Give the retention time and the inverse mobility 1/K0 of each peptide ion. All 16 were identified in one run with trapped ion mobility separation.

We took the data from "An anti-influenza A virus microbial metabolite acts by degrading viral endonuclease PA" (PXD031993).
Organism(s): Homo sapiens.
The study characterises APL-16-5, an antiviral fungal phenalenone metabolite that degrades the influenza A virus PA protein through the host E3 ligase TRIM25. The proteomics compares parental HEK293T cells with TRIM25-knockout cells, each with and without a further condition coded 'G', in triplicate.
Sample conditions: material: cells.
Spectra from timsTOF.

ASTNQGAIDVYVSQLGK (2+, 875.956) RT 52.4 min; 1/K0 = 1.109
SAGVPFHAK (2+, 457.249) RT 12.1 min; 1/K0 = 0.838
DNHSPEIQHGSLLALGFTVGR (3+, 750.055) RT 61.2 min; 1/K0 = 0.921
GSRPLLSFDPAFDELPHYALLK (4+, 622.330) RT 77.5 min; 1/K0 = 0.935
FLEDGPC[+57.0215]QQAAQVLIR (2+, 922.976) RT 57.4 min; 1/K0 = 1.140
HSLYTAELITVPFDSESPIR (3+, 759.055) RT 71.8 min; 1/K0 = 0.911
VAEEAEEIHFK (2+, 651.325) RT 24.7 min; 1/K0 = 0.989
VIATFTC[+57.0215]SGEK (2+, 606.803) RT 24.8 min; 1/K0 = 0.920
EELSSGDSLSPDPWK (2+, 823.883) RT 45.5 min; 1/K0 = 1.062
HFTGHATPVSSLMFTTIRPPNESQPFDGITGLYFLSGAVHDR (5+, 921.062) RT 80.6 min; 1/K0 = 1.180
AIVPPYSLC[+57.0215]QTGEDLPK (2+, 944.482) RT 56.3 min; 1/K0 = 1.233
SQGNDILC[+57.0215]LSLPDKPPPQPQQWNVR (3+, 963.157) RT 64.5 min; 1/K0 = 1.017
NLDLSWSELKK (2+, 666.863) RT 47.7 min; 1/K0 = 1.003
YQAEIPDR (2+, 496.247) RT 18.8 min; 1/K0 = 0.843
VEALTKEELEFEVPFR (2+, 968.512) RT 64.8 min; 1/K0 = 1.197
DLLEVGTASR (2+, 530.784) RT 36.8 min; 1/K0 = 0.870